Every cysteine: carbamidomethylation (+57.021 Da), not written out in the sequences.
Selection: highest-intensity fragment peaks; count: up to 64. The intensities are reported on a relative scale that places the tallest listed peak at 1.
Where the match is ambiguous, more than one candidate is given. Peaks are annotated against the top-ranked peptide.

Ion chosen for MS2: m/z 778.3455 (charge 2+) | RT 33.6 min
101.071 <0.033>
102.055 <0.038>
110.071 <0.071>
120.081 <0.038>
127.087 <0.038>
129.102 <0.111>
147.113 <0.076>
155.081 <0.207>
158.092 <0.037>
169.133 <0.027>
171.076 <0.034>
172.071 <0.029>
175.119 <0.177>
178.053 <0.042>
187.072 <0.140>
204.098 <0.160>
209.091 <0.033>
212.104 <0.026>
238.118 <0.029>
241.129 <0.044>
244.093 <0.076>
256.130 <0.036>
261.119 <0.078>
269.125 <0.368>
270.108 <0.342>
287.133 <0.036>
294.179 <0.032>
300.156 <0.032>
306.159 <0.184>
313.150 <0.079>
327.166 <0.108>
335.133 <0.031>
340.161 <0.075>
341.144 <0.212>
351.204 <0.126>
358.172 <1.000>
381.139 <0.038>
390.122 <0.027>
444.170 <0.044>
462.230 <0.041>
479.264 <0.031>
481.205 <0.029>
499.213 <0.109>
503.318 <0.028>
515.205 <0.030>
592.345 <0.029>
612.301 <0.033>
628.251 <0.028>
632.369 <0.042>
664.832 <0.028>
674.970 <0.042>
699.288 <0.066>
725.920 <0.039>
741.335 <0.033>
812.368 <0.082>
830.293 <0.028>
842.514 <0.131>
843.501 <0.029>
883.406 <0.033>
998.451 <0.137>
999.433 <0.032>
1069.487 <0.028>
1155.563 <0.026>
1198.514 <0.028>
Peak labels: none made
Interpretation: no confident match

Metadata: Digestion: trypsin. Spectra were acquired by HCD fragmentation; the instrument was Q Exactive HF.